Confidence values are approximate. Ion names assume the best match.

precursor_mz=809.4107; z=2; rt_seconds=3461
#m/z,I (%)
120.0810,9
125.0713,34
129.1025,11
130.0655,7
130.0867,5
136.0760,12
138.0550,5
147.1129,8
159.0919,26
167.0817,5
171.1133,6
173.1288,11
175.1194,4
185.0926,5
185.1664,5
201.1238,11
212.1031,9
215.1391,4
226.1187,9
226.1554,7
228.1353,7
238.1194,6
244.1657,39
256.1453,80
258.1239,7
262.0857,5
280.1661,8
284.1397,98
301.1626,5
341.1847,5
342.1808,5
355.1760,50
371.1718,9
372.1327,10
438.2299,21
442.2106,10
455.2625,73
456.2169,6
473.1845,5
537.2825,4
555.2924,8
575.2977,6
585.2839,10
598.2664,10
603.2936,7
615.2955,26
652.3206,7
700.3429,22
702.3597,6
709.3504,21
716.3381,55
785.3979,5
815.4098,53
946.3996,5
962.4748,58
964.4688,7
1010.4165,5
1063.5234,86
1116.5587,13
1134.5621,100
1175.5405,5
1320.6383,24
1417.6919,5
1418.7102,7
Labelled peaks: y1 +K (147.1129), y2 +P (244.1657), y4 +PN (455.2625), y5 +C(cam) (615.2955), y6 +T (716.3381), y7 +V (815.4098), y8 +F (962.4748), y9 +T (1063.5234), y10 +A (1134.5621), y11 +W (1320.6383), y12 +P (1417.6919), y12^2 (709.3504), b2 +LS (201.1238), b5 +PWA (555.2924), y1-H2O (129.1025), y1-NH3 (130.0867), y2-H2O (226.1554), y3-NH3 (341.1847), y4-NH3 (438.2299), y5-NH3 (598.2664), y10-H2O (1116.5587), y12-H2O^2 (700.3429), b3-H2O (280.1661), b5-H2O (537.2825), b7-H2O (785.3979), a2 (173.1288), int. SP-H2O (167.0817), int. SP (185.0926), int. PN (212.1031), int. PW-CO (256.1453), int. WA (258.1239), int. TC(cam) (262.0857), int. PW (284.1397), int. PWA (355.1760), int. SPW (371.1718), int. C(cam)PN (372.1327), int. SPWA (442.2106), int. TC(cam)PN (473.1845), int. PWATF (603.2936), int. PWATFV (702.3597), imm. F (120.0810), imm. W (159.0919)
ID: LSPWATFVTC(cam)PNPK [0.99]
Mods: carbamidomethylation on C10; Chemical formula: C75H112N18O20S; Calculated mass: 1616.8021 Da; Share of listed intensity explained: 86%; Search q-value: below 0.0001; Residues the ladder does not order: L1-S2, P11-N12

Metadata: Digestion was done with trypsin. The spectra were recorded with HCD fragmentation.